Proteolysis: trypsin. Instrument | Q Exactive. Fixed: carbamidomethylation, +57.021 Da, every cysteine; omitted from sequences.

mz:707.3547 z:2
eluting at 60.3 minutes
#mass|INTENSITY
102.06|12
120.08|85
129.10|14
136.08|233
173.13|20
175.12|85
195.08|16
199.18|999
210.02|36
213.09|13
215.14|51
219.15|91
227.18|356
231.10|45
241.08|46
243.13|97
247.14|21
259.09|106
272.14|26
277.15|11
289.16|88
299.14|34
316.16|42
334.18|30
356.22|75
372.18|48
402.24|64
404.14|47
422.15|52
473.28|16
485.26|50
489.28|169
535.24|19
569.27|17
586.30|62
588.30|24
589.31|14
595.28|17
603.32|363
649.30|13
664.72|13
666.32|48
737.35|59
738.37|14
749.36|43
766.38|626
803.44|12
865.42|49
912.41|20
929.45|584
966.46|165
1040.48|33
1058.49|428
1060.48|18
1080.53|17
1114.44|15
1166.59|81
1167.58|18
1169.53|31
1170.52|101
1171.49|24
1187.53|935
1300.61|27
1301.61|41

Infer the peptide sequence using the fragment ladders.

The precursor has m/z 707.3547 and charge 2+, which gives a neutral mass of 1412.695 Da.

The y ions, taken from the C-terminus, build up from water plus a proton (19.018):
y1 175.12: +156.10 = R
y2 289.16: +114.04 = N
y3 402.24: +113.08 = L/I
y4 489.28: +87.04 = S
y5 603.32: +114.04 = N
y6 766.38: +163.06 = Y
y7 929.45: +163.07 = Y
y8 1058.49: +129.04 = E
y9 1187.53: +129.04 = E
y10 1300.61: +113.08 = L/I
MH+ - last y ion: 113.09 = L/I

b series, reading in from the N-terminus, initial value a proton (1.007):
b2 227.18: +226.17 = possibly L/I + L/I
b3 356.22: +129.04 = E
b4 485.26: +129.04 = E

So the match is LIEEYYNSLNR, and its mass works out to 1412.694 Da. Caveat: nothing in these steps tells L from I.

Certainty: 0.99
Fragment ions:
y(1)	175.12
y(2)	289.16
y(3)	402.24
y(4)	489.28
y(5)	603.32
y(6)	766.38
y(7)	929.45
y(8)	1058.49
y(9)	1187.53
y(10)	1300.61
b(2)	227.18
b(3)	356.22
b(4)	485.26
y(2)-NH3	272.14
y(5)-NH3	586.30
y(6)-NH3	749.36
y(8)-H2O	1040.48
y(9)-H2O	1169.53
a(2)	199.18
internal IE-CO	215.14
internal EE-CO	231.10
internal EE-H2O	241.08
internal IE	243.13
internal EE	259.09
internal IEE	372.18
internal EEY-H2O	404.14
internal EEY	422.15
internal IEEY	535.24
immonium E	102.06
immonium Y	136.08
y(10) iso1	1301.61